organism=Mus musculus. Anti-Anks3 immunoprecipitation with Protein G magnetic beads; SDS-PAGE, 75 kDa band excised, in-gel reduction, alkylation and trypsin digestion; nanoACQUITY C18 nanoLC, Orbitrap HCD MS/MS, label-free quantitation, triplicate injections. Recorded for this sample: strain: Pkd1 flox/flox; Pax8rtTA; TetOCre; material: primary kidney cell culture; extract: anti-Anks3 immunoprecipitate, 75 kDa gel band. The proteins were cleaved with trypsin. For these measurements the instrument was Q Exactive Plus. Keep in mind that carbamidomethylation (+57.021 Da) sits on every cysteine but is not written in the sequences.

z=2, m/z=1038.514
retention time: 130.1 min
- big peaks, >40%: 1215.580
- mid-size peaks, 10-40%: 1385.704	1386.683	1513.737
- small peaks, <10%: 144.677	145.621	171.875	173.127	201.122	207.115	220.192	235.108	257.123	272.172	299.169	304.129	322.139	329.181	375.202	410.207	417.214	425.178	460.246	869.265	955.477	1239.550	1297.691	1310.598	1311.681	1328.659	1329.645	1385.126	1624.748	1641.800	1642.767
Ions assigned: 1215.580 -> y11, 1385.704 -> y13, 1513.737 -> y14, 304.129 -> b3-H2O, 272.172 -> y2, 235.108 -> b2, 1641.800 -> y15, 1328.659 -> y12, 955.477 -> y9, 173.127 -> int SI-CO, 207.115 -> a2, 201.122 -> int SI, 322.139 -> b3, 257.123 -> int QQ, 417.214 -> b4-H2O, 329.181 -> int SIQ, 299.169 -> int QGL, 460.246 -> y4
Top hit: YASIQQGLPYSGGFFSTPR
Estimated probability: 0.99
Modified residues: none; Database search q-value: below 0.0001; Protein's organism: Mus musculus; Precursor neutral mass: 2075.013 Da; Order not fixed by the main ion series: Y1-A2, P9-Y10, S11-F15, S16-T17, P18-R19